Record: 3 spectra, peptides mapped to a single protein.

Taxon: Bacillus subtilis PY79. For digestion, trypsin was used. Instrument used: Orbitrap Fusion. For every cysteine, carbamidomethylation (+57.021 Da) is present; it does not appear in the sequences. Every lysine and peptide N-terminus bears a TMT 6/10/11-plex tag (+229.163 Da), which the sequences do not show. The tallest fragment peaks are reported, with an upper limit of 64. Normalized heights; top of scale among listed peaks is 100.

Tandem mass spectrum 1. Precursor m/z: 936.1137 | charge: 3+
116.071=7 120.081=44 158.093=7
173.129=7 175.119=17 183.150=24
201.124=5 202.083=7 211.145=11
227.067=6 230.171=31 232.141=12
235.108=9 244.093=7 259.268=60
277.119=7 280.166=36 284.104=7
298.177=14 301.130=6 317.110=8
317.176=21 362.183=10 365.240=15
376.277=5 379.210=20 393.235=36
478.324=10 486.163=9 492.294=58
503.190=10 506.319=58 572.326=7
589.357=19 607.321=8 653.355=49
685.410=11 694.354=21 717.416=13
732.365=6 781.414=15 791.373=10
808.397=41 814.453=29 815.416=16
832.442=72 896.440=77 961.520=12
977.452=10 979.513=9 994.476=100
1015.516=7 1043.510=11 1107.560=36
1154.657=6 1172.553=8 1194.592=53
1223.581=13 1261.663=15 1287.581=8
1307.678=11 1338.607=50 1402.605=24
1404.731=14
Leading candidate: YLM(+15.99)QDFEDDPLSIWNSDIFGR
Assignment confidence: 99%
Ion assignments:
120.081  imm. F
158.093  y1-NH3
173.129  int(LS-CO)
175.119  y1
183.150  int(PL-CO)
201.124  int(LS)
202.083  int(NS)
211.145  int(PL)
230.171  whole tag
232.141  y2
244.093  int(QD)
277.119  int(FE)
280.166  int(PLS-H2O)
298.177  int(PLS)
301.130  int(WN)
317.110  int(NSD)
362.183  y3-NH3
365.240  a1
379.210  y3
393.235  b1
478.324  a2
492.294  y4
503.190  int(WNSD)
506.319  b2
589.357  b3-CH4SO
607.321  y5
653.355  b3
694.354  y6
717.416  b4-CH4SO
781.414  b4
791.373  y7-NH3
808.397  y7
832.442  b5-CH4SO
896.440  b5
977.452  y8-NH3
979.513  b6-CH4SO
994.476  y8
1015.516  a6
1043.510  b6
1107.560  y9
1172.553  b7
1194.592  y10
1223.581  b8-CH4SO
1287.581  b8
1307.678  y11
1338.607  b9-CH4SO
1402.605  b9
1404.731  y12

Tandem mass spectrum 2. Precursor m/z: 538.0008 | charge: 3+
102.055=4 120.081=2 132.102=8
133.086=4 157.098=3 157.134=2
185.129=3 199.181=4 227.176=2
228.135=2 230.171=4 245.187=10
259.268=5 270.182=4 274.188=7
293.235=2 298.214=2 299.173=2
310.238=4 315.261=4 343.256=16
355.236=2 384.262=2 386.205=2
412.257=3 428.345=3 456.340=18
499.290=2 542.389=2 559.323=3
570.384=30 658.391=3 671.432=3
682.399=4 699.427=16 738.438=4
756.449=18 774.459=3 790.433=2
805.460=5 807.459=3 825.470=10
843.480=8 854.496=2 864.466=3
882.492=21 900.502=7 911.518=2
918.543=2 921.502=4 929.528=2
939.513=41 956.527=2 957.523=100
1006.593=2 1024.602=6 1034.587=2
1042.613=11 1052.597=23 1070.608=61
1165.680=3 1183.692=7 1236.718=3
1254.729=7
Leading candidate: IINEGSGGLIAIIL
Assignment confidence: 99%
Ion assignments:
102.055  imm. E
132.102  y1
157.134  int(IA-CO)
185.129  int(IA)
227.176  y2-H2O
228.135  int(IN)
230.171  whole tag
245.187  y2
298.214  int(LIA)
315.261  a1
343.256  b1
355.236  int(GLIA)
428.345  a2
456.340  b2
542.389  y5
570.384  b3
671.432  a4
682.399  b4-NH3
699.427  b4
738.438  b5-H2O
756.449  b5
825.470  b6-H2O
843.480  b6
882.492  b7-H2O
900.502  b7
929.528  a8
939.513  b8-H2O
957.523  b8
1024.602  y11-H2O
1042.613  y11
1052.597  b9-H2O
1070.608  b9
1165.680  b10-H2O
1183.692  b10
1236.718  b11-H2O
1254.729  b11

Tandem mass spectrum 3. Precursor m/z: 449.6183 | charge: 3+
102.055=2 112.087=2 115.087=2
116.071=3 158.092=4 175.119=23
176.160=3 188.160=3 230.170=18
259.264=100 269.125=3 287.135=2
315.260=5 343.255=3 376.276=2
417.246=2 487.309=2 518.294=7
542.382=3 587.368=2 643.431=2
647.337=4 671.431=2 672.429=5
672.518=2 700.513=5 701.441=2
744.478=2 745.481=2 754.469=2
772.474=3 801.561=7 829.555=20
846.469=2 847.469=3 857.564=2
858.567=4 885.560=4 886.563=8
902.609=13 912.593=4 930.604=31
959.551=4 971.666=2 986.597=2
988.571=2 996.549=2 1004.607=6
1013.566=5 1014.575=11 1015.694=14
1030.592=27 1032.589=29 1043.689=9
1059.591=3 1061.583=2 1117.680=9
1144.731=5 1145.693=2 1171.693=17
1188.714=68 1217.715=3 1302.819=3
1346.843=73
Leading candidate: LKETLER
Assignment confidence: 99%
Ion assignments:
102.055  imm. E
112.087  imm. R-NH3
158.092  y1-NH3
175.119  y1
230.170  whole tag
287.135  y2-NH3
315.260  a1
343.255  b1
417.246  y3
518.294  y4
647.337  y5
672.518  a2
700.513  b2
701.441  int(KETL)
801.561  a3
829.555  b3
902.609  a4
912.593  b4-H2O
930.604  b4
1015.694  a5
1043.689  b5
1346.843  precursor

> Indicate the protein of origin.
Stage IV sporulation protein A (spoIVA, P35149).

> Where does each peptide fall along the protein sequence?
YLMQDFEDDPLSIWNSDIFGR (427-447), LKETLER (472-478), IINEGSGGLIAIIL (479-492).

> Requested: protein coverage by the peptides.
The coverage comes to 42 of 492 residues, or 9%.